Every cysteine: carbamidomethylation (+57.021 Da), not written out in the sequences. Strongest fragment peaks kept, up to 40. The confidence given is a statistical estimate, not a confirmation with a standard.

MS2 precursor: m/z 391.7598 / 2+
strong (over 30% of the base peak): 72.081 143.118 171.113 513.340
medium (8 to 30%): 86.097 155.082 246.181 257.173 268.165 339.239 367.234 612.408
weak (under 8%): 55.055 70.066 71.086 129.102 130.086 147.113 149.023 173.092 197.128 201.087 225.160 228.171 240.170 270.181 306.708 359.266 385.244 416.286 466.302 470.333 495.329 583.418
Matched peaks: 70.07 = imm P, 72.08 = imm V, 86.10 = imm L/I, 129.10 = y1-H2O, 130.09 = y1-NH3, 143.12 = a2, 147.11 = y1, 155.08 = internal PG, 171.11 = b2, 197.13 = internal VP, 228.17 = y2-H2O, 246.18 = y2, 257.17 = y5²⁺, 268.17 = internal PGL, 270.18 = b3, 306.71 = y6²⁺, 339.24 = a4, 359.27 = y3, 367.23 = b4, 416.29 = y4, 513.34 = y5, 612.41 = y6
Call: GLVPGLVK
Estimated probability: 99%
Modified residues: none
Monoisotopic mass: 781.5062 Da
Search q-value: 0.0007
Order taken from the database: G1-L2

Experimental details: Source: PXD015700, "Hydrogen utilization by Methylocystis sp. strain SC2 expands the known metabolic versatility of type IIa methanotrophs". Derived from Methylocystis hydrogenophila. Experimental condition: strain: SC2; material: cells. Enzyme: trypsin. MS used: Q Exactive.